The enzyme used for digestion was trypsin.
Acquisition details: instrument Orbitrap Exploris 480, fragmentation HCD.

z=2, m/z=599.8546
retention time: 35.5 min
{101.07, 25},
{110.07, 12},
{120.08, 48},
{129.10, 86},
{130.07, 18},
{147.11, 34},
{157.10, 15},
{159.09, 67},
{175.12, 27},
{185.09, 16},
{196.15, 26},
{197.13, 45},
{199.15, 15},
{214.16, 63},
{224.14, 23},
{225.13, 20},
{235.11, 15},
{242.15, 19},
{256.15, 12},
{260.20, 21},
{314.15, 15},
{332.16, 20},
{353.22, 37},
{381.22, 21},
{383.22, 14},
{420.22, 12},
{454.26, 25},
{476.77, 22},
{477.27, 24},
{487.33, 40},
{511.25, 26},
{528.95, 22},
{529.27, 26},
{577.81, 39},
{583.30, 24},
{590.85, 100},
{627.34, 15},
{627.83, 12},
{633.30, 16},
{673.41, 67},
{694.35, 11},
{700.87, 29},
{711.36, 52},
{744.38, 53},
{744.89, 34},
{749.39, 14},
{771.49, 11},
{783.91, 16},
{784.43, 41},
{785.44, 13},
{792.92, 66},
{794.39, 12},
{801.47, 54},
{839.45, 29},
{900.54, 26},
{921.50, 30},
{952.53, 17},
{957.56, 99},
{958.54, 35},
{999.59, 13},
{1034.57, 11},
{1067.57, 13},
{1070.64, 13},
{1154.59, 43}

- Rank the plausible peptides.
  QLGVQWGGLLK, probability 99%

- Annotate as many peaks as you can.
  147.11 = y1, 260.20 = y2, 487.33 = y5, 673.41 = y6, 801.47 = y7, 900.54 = y8, 957.56 = y9, 1070.64 = y10, 242.15 = b2, 129.10 = y1-H2O, 224.14 = b2-H2O, 225.13 = b2-NH3, 381.22 = b4-NH3, 921.50 = b9-H2O, 101.07 = a1, 214.16 = a2, 590.85 = parent-H2O 2+, 157.10 = internal GV, 159.09 = W immonium

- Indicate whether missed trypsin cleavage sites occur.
  None were missed.